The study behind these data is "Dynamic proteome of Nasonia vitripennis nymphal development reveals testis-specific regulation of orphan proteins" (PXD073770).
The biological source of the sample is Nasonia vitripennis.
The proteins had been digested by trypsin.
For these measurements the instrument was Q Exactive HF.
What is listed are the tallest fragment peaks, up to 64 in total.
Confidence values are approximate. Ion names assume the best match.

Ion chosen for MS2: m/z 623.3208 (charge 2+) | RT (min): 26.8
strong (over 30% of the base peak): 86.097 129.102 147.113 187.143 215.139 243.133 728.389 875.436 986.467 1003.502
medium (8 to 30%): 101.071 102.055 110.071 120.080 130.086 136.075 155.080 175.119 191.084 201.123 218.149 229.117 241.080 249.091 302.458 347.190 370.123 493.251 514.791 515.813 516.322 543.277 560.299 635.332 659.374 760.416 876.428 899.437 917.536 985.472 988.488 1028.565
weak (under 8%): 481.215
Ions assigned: {"y1+ +K": 147.11, "y2+ +A": 218.15, "y3+ +E": 347.19, "y5+ +NV": 560.30, "y6+ +V": 659.37, "y7+ +T": 760.42, "y8+ +D": 875.44, "y9+ +Q": 1003.50, "b2+ +IE": 243.13, "b8+": 899.44, "y1-H2O+": 129.10, "y1-NH3+": 130.09, "y2-NH3+": 201.12, "y5-NH3+": 543.28, "y9-NH3+": 986.47, "y9-H2O++": 493.25, "a2+": 215.14, "internal-VE": 229.12, "Imm-L/I": 86.10, "Imm-Q": 101.07, "Imm-E": 102.06}
Possible peptides:
1. IEQDTVNVEAK (prob. 99%)
PTMs: none
Elemental formula: C52H88N14O21
Monoisotopic mass: 1244.6248 Da
Matched intensity: 67%
Bond coverage: 8 of 10
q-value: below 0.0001
From protein: AAA+ ATPase domain-containing protein (A0A7M7H196)
Species: Nasonia vitripennis
Neutral mass: 1244.627 Da